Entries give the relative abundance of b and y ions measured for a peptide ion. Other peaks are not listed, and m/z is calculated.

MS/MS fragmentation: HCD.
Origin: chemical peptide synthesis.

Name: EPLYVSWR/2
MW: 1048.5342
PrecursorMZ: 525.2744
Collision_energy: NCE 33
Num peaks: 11
175.119 18 y(1)+
227.103 3 b(2)+
340.187 2 b(3)+
361.198 10 y(2)+
412.227 2 y(6)++
448.230 96 y(3)+
460.753 4 y(7)++
547.299 100 y(4)+
710.362 71 y(5)+
823.446 44 y(6)+
920.499 2 y(7)+

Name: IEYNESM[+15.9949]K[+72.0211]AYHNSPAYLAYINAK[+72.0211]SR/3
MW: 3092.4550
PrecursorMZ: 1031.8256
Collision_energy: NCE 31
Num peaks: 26
175.119 97 y(1)+
243.134 91 b(2)+
406.197 17 b(3)+
462.267 16 y(3)+
520.240 59 b(4)+
647.347 73 y(5)+
671.362 4 y(11)++
719.888 10 y(12)++
736.315 10 b(6)+
760.431 72 y(6)+
883.350 2 b(7)+
888.955 10 y(15)++
912.399 11 b(15)++
923.495 100 y(7)+
970.487 4 y(16)++
993.931 4 b(16)++
994.532 77 y(8)+
1006.005 13 y(17)++
1050.473 18 b(17)++
1107.616 22 y(9)+
1223.097 23 y(20)++
1270.679 14 y(10)+
1426.171 19 y(23)++
1438.769 4 y(12)+
1490.693 5 y(24)++
1639.844 22 y(14)+

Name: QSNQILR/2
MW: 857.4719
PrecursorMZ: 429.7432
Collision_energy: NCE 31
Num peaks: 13
175.119 100 y(1)+
216.098 5 b(2)+
288.203 82 y(2)+
322.198 2 y(5)++
330.141 20 b(3)+
365.714 1 y(6)++
401.287 42 y(3)+
458.199 1 b(4)+
529.346 17 y(4)+
571.283 1 b(5)+
643.389 36 y(5)+
684.367 1 b(6)+
730.421 24 y(6)+

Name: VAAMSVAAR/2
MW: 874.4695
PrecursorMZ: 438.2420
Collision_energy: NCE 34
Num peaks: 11
171.113 62 b(2)+
175.119 49 y(1)+
242.150 24 b(3)+
246.156 4 y(2)+
317.193 13 y(3)+
416.262 14 y(4)+
460.222 2 b(5)+
503.294 72 y(5)+
634.334 47 y(6)+
705.371 100 y(7)+
776.408 51 y(8)+

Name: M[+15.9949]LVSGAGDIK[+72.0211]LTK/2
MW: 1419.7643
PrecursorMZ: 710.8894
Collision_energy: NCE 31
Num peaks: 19
147.113 23 y(1)+
248.160 16 y(2)+
261.127 92 b(2)+
360.195 100 b(3)+
361.245 11 y(3)+
447.227 7 b(4)+
487.779 1 y(9)++
531.295 1 y(10)++
561.361 18 y(4)+
632.307 1 b(7)+
674.445 11 y(5)+
789.472 3 y(6)+
846.493 27 y(7)+
860.418 7 b(9)+
917.530 10 y(8)+
974.552 30 y(9)+
1061.584 97 y(10)+
1160.652 45 y(11)+
1273.736 3 y(12)+

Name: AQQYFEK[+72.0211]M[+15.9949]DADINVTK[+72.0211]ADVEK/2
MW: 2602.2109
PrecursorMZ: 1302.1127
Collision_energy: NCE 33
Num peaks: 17
147.113 17 y(1)+
200.103 64 b(2)+
276.155 25 y(2)+
328.162 84 b(3)+
375.224 27 y(3)+
490.251 62 y(4)+
491.225 18 b(4)+
561.288 100 y(5)+
761.404 43 y(6)+
862.452 78 y(7)+
961.520 16 y(8)+
1075.563 53 y(9)+
1188.647 21 y(10)+
1303.674 41 y(11)+
1374.711 23 y(12)+
1489.738 18 y(13)+
1636.773 15 y(14)+

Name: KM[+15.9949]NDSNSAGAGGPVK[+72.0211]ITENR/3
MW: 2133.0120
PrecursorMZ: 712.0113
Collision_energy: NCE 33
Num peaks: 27
175.119 25 y(1)+
276.138 4 b(2)+
289.162 24 y(2)+
390.181 4 b(3)+
397.161 11 b(7)++
418.204 14 y(3)+
461.190 12 b(9)++
466.264 7 y(7)++
514.790 58 y(8)++
519.252 70 y(4)+
543.301 7 y(9)++
632.336 92 y(5)+
706.282 11 b(6)+
793.315 10 b(7)+
832.452 100 y(6)+
864.352 10 b(8)+
921.373 21 b(9)+
931.521 25 y(7)+
992.410 9 b(10)+
1003.466 5 y(19)++
1028.573 65 y(8)+
1085.595 26 y(9)+
1106.453 20 b(12)+
1142.616 53 y(10)+
1213.654 8 y(11)+
1270.675 28 y(12)+
1302.574 9 b(14)+

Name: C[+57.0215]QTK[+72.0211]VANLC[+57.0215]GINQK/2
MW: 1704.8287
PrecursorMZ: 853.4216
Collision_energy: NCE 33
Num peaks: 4
147.113 61 y(1)+
275.171 17 y(2)+
389.214 100 y(3)+
559.320 54 y(5)+

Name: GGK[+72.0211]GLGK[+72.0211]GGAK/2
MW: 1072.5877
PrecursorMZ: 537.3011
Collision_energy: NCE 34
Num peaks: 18
115.050 3 b(2)+
147.113 6 y(1)+
218.150 2 y(2)+
275.171 6 y(3)+
315.166 37 b(3)+
332.193 21 y(4)+
351.711 1 y(7)++
372.188 11 b(4)+
480.280 13 y(9)++
485.272 4 b(5)+
508.790 1 y(10)++
532.309 7 y(5)+
542.293 1 b(6)+
589.330 52 y(6)+
702.414 20 y(7)+
742.409 1 b(7)+
759.436 100 y(8)+
959.552 3 y(9)+

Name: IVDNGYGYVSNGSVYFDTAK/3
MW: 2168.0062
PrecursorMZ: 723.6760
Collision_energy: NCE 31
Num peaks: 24
147.113 97 y(1)+
213.160 33 b(2)+
218.150 8 y(2)+
319.198 30 y(3)+
372.682 10 y(6)++
434.225 43 y(4)+
442.230 14 b(4)+
494.243 6 y(9)++
499.251 9 b(5)+
551.264 14 y(10)++
581.293 59 y(5)+
744.356 100 y(6)+
843.425 34 y(7)+
864.399 17 y(16)++
882.399 9 b(8)+
930.457 19 y(8)+
981.468 4 b(9)+
987.478 59 y(9)+
1028.468 4 y(19)++
1068.500 1 b(10)+
1101.521 30 y(10)+
1188.553 22 y(11)+
1507.706 6 y(14)+
1670.770 4 y(15)+